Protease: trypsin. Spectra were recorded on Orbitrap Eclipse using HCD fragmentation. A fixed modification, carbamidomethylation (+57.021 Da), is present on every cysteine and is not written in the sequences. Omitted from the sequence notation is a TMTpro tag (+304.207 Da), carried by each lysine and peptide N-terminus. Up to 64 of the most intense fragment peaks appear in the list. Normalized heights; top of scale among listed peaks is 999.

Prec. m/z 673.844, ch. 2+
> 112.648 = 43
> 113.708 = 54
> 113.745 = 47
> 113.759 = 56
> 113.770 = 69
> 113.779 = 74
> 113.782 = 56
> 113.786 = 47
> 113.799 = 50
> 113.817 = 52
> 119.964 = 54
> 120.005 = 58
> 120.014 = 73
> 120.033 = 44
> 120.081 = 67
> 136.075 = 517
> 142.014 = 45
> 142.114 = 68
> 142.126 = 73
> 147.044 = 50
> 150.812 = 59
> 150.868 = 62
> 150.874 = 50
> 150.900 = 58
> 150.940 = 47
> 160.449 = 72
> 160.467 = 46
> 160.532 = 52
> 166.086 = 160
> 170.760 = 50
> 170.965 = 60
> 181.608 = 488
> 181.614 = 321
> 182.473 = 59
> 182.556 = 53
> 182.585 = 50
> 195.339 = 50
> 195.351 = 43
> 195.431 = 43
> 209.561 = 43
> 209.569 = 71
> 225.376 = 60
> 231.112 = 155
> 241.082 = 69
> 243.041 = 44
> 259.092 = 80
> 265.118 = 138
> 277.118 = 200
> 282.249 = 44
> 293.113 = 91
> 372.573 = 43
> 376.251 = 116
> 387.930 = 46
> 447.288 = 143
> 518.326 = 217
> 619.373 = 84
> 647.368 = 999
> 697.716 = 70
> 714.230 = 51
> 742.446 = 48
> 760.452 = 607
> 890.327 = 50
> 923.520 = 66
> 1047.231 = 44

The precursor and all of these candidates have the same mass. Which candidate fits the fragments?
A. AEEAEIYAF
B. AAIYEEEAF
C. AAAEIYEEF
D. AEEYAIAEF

Answer: C
The b and y ion matches total 2 for A, 3 for B, 7 for C and 2 for D.

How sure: high
Ion assignments: imm. F at 120.081 | imm. Y at 136.075 | y1 at 166.086 | internal EE-H2O at 241.082 | internal EE at 259.092 | internal YE-CO at 265.118 | y2-H2O at 277.118 | internal YE at 293.113 | b1 at 376.251 | b2 at 447.288 | b3 at 518.326 | a4 at 619.373 | b4 at 647.368 | b5-H2O at 742.446 | b5 at 760.452 | b6 at 923.520